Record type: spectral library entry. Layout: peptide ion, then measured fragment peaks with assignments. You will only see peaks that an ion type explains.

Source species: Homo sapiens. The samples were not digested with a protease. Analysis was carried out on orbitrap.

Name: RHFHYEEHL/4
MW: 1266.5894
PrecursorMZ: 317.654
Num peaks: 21
102.055 63 immonium E
110.071 999 immonium H
120.081 63 immonium F
132.102 176 y(1)
136.076 462 immonium Y
139.073 30 b(2)-NH3^2
147.587 85 b(2)^2
193.437 45 b(4)^3
266.172 191 a(2)
269.160 84 y(2)
294.167 58 b(2)
413.240 81 a(3)
423.223 30 b(3)-H2O
441.237 165 b(3)
500.225 35 b(7)^2
509.235 46 y(4)-H2O
527.246 43 y(4)
550.298 733 a(4)
559.213 33 HYEE internal
578.293 389 b(4)
870.396 278 b(6)
Conf.: 99%

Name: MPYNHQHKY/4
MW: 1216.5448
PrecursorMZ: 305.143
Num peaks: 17
136.076 999 immonium Y
182.082 128 y(1)
310.177 118 y(2)
356.681 38 y(5)^2
375.166 53 PYN internal
380.169 37 NHQ internal
415.174 83 YNH internal
447.237 64 y(3)
531.281 119 HQHK internal
543.233 53 YNHQ internal
558.273 38 y(4)-NH3
712.360 48 y(5)
809.378 184 y(6)-NH3
826.403 196 y(6)
972.434 107 y(7)-NH3
989.463 131 y(7)
1086.519 56 y(8)
Conf.: 99%

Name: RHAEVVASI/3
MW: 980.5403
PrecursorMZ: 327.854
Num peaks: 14
72.081 535 immonium V
86.097 733 immonium L/I
132.102 230 y(1)
159.077 18 AS internal
219.134 42 y(2)
294.167 16 b(2)
382.213 36 b(7)^2
494.247 380 b(4)
565.321 158 a(5)
593.315 999 b(5)
664.388 136 a(6)
692.383 433 b(6)
735.425 48 a(7)
763.418 114 b(7)
Conf.: 99%